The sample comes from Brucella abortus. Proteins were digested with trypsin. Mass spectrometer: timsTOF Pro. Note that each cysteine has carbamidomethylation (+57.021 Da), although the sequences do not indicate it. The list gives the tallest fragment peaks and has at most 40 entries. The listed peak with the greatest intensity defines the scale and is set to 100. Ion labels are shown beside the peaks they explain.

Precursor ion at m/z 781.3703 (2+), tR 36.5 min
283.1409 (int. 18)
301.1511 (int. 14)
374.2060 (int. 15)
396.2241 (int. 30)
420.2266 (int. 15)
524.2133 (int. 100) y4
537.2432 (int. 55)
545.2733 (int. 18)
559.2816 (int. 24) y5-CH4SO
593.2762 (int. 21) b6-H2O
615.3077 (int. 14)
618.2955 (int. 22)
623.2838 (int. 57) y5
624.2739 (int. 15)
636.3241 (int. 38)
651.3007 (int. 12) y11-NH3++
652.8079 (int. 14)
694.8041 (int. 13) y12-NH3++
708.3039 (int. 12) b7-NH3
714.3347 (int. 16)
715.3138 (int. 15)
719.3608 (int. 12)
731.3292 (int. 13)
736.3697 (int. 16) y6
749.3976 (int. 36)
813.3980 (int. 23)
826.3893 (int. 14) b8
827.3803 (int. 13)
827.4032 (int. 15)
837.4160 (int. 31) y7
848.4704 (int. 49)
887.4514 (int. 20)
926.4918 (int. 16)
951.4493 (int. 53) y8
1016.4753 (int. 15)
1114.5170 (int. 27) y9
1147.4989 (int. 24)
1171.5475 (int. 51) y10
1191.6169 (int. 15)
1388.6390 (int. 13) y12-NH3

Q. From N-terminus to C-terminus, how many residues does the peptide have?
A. 14 amino acid residues.

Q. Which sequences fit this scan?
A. GVSFGYNTLVSDM(+15.99)R (very high)
Probably co-isolated: AGEIDEVVLVGGM(+15.99)TR/2 at m/z 781.40, with y5 537.24, b7 714.33, y7 749.40, b8 813.40, y8 848.47, b9 926.49